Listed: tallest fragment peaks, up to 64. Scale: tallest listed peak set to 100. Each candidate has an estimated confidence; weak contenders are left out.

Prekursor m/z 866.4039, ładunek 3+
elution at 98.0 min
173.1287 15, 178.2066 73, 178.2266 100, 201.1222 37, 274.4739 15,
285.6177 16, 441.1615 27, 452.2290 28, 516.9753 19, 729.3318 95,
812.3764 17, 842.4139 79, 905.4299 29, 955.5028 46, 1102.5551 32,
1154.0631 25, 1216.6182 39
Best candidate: EVDDFFEQEK(+114.04)NFLINYYNR
ID confidence: 0.90
Mods: a diglycine remnant of ubiquitin on K10
Elemental formula: C118H165N29O38
Calculated mass: 2596.1870 Da
Share of listed intensity explained: 55%
Backbone bonds with an ion: 6 of 18
Taxon: Homo sapiens
Residues whose order the peaks leave open: E1-K10, N15-Y16, Y17-R19
Labelled peaks: 452.2290 is y3; 729.3318 is y5; 842.4139 is y6; 955.5028 is y7; 1102.5551 is y8; 1216.6182 is y9; 441.1615 is b4-H2O; 201.1222 is a2

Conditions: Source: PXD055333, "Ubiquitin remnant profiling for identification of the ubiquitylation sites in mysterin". The biological material was derived from Homo sapiens. Recorded for this sample: strain: HEK293T; material: cells; genotype: mysterin RZ finger mutant (H4509A) overexpression; extract: K-ε-GG ubiquitin remnant peptide enrichment. enzyme=trypsin. Mass spectrometer: Orbitrap Fusion Lumos. Fragmentation method: HCD.